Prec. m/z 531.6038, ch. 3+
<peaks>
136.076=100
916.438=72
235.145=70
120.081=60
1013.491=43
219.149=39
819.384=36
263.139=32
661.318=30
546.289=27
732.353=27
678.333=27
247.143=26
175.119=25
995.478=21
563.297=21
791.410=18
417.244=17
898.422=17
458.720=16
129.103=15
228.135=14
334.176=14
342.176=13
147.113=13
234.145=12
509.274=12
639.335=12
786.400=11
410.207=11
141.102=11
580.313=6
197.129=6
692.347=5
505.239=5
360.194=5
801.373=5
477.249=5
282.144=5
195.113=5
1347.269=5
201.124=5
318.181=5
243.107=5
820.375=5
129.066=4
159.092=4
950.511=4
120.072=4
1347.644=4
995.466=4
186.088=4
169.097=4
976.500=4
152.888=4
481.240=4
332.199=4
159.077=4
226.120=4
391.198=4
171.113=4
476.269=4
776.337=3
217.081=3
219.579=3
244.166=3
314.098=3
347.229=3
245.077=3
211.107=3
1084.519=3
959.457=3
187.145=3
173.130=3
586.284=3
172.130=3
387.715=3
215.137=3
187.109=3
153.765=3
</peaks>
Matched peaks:
- y1+, 175.119
- y3+, 417.244
- y4+, 546.289
- y5+, 661.318
- y6+, 732.353
- y7+, 819.384
- y8+, 916.438
- y8++, 458.720
- y9+, 1013.491
- y10+, 1084.519
- y13+++, 477.249
- b2+, 263.139
- b3+, 410.207
- b4+, 509.274
- b5+, 580.313
- y7-H2O+, 801.373
- y8-H2O+, 898.422
- y9-H2O+, 995.478
- a2+, 235.145
- internal AP-CO, 141.102
- internal SA, 159.077
- internal AP, 169.097
- internal VA, 171.113
- internal PP, 195.113
- internal DE-CO, 217.081
- internal VF-CO, 219.149
- internal DE, 245.077
- internal VF, 247.143
- internal PPS, 282.144
- internal FVA, 318.181
- immonium F, 120.081
- immonium Y, 136.076
Proposed peptide: YVFVAPPSADELER
Confidence: high, 99%
Molecular formula: C73H109N17O23 | Theoretical neutral mass: 1591.7882 Da | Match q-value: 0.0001 | Protein match: Guanylate kinase (BJF96_g5847, A0A2J8EIE5) | Order not fixed by the main ion series: L12-E13

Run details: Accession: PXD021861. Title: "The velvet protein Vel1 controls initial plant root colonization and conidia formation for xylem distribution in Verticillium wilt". Sample: Verticillium dahliae JR2. Sample details: strain: JR2; material: mycelium; medium: potato dextrose medium; time: 72 h growth; extract: GFP-Trap affinity pull-down. Protease for the digest: trypsin. The instrument was Q Exactive HF. Multiply charged fragments may be listed at their singly charged m/z, since the data were charge-deconvoluted.